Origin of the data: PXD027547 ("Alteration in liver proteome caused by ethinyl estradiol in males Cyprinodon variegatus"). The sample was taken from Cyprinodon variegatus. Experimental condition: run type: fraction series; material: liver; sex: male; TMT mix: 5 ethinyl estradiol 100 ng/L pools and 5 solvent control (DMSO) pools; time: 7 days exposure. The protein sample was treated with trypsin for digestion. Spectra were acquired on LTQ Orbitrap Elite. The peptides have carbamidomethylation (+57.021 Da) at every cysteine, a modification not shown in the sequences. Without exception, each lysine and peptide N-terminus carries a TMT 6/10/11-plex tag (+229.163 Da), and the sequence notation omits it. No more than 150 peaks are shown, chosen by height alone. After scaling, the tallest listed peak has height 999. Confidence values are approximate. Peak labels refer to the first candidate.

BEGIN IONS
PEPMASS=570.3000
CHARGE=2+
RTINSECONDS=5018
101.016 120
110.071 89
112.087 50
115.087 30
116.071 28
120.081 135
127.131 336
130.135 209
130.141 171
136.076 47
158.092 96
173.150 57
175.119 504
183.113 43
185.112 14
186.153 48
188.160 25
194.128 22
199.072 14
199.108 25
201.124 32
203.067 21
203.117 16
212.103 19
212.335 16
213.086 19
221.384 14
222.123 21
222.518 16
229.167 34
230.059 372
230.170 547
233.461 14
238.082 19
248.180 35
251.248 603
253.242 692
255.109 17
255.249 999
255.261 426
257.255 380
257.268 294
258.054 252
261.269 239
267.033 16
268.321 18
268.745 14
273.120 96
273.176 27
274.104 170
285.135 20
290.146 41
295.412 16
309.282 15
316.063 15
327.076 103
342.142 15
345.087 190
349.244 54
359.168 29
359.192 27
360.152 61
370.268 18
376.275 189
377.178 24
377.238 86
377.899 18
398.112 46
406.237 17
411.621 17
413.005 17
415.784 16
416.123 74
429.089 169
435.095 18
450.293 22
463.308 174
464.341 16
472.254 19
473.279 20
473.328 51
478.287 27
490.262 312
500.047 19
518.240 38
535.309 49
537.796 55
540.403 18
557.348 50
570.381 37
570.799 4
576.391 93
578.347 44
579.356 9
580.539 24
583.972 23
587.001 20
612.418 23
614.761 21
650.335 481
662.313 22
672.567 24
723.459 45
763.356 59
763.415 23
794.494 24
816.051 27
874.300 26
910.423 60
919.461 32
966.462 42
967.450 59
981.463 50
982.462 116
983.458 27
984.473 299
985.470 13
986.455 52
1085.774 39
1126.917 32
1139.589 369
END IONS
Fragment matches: {"112.09": "imm. R-NH3", "120.08": "imm. F", "127.13": "reporter ion", "130.14": "reporter ion", "130.14": "reporter ion", "158.09": "y(1)-NH3", "175.12": "y(1)", "230.17": "whole tag", "273.12": "y(2)-NH3", "290.15": "y(2)", "349.24": "a(1)", "359.17": "y(3)-H2O", "360.15": "y(3)-NH3", "377.18": "y(3)", "377.24": "b(1)", "450.29": "a(2)", "472.25": "y(4)-H2O", "478.29": "b(2)", "490.26": "y(4)", "535.31": "b(3)", "650.34": "b(4)", "662.31": "y(6)", "763.36": "y(7)", "763.42": "b(5)", "1139.59": "p"}
First choice: FTGDLSDR
Conf.: 99%
PTMs: only the fixed ones; Molecular formula: C46[13C]4H79N12[15N]O17; Precursor error: +2.9 ppm; Bond coverage: 7 of 7; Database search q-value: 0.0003; Order not fixed by the main ion series: none